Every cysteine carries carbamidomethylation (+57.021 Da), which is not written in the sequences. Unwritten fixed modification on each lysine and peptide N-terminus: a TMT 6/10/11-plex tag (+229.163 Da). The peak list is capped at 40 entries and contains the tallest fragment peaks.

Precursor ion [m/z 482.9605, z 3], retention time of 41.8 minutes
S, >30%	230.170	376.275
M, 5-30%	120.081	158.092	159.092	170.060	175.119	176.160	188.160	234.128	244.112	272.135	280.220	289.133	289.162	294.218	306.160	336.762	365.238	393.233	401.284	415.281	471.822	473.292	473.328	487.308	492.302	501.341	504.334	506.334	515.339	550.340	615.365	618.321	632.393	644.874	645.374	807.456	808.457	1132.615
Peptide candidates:
  KLELSENR	0.99
Modifications: only the fixed ones | Elemental formula: C57[13C]8H113N15[15N]2O19 | Error: -0.8 ppm | Matched intensity: 41% | Bonds covered: 6 of 7 | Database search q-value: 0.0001 | Measured neutral mass: 1445.860 Da
What each peak is: 158.092 y1-NH3; 175.119 y1; 230.170 whole tag; 272.135 y2-NH3; 289.162 y2; 294.218 b1++; 415.281 b3++; 471.822 b4++; 506.334 b5-H2O++; 515.339 b5++; 618.321 y5

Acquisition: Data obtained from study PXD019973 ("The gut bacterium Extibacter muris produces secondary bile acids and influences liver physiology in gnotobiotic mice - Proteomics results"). The origin of the sample is Mus musculus. Recorded for this sample: material: liver. Enzymatic digestion was performed using trypsin. For these measurements the instrument was Q Exactive HF.